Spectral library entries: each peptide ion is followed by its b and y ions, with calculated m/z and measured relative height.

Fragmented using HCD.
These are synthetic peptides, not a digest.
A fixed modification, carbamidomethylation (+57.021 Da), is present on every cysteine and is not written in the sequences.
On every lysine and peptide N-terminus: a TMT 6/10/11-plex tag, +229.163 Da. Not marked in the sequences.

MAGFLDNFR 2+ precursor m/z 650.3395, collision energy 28
978.492:8 b7
939.468:12 y8
868.431:6 y7
864.449:73 b6
749.422:16 b5
664.341:2 y5
636.338:15 b4
551.257:14 y4
489.269:5 b3
436.230:100 y3
432.248:8 b2
361.211:14 b1
322.187:3 y2
175.119:11 y1

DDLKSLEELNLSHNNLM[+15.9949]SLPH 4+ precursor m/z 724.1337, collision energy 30
908.509:12 b12++
881.135:4 b19+++
864.993:8 b11++
843.440:20 b18+++
814.430:20 b17+++
808.451:24 b10++
765.418:20 b16+++
751.429:12 b9++
727.723:28 b15+++
694.887:20 b8++
689.709:16 b14+++
651.695:8 b13+++
630.366:8 b7++
565.845:8 b6++
539.759:12 y9++
465.787:4 b4++
460.224:8 b2
253.130:100 y2
156.077:20 y1

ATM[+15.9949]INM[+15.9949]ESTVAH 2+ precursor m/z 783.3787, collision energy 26
1410.681:44 b11
1339.644:23 b10
1240.575:9 b9
1139.527:5 b8
1052.495:8 b7
923.453:4 b6
904.383:3 y8
790.340:3 y7
776.417:11 b5
662.374:10 b4
549.290:6 b3
514.262:9 y5
427.230:7 y4
402.255:2 b2
326.182:14 y3
301.207:7 b1
227.114:71 y2
156.077:100 y1